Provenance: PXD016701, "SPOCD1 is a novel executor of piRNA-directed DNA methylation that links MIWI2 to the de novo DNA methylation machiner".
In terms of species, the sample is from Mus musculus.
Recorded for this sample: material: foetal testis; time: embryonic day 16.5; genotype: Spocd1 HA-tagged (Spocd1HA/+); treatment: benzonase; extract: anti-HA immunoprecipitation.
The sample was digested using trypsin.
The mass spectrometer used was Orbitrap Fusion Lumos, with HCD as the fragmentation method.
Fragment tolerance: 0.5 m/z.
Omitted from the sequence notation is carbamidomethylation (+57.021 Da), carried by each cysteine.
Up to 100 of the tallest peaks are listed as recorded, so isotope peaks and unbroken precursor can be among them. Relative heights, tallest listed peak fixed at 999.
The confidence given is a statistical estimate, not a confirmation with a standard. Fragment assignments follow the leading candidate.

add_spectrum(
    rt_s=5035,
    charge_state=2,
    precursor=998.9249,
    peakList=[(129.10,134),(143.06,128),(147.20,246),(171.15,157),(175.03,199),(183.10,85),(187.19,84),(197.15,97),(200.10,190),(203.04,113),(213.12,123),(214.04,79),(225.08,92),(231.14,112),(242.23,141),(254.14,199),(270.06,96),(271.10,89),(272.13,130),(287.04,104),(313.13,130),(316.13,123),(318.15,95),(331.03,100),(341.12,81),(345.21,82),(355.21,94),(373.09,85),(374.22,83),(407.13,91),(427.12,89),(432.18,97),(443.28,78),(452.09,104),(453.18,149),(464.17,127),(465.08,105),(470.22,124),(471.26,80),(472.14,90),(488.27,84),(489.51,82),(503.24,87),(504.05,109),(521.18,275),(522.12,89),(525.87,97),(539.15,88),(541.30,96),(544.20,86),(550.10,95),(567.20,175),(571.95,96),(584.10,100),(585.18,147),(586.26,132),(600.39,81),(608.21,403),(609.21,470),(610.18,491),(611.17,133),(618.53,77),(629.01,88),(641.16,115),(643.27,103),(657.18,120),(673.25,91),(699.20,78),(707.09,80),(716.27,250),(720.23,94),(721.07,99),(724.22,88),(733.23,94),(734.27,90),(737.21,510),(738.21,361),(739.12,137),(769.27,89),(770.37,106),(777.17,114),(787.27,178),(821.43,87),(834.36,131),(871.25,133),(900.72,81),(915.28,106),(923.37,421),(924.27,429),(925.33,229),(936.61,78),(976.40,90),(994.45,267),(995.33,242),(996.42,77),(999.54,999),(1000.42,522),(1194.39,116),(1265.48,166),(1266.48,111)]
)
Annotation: 175.03: y1, 464.17: y3, 521.18: y4, 608.21: y5, 737.21: y6, 923.37: y7, 994.45: y8, 171.15: b2, 272.13: b3, 488.27: b5, 733.23: b7, 720.23: y6-NH3, 976.40: y8-H2O, 254.14: b3-H2O, 470.22: b5-H2O, 585.18: b6-NH3, 716.27: b7-NH3, 787.27: b8-NH3, 143.06: a2, 373.09: a4, 522.12: y4 isotope
Best match: GLTESNMAQAAWESGCER 99%
Modified residues: only the fixed ones | Molecular formula: C80H125N25O31S2 | Monoisotopic mass: 1995.8415 Da | Precursor mass error: -3.1 ppm | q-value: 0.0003 | Measured neutral mass: 1995.835 Da | Stretches of unproven order: G1-L2, E4-S5, N6-M7, A8-A10, C16-E17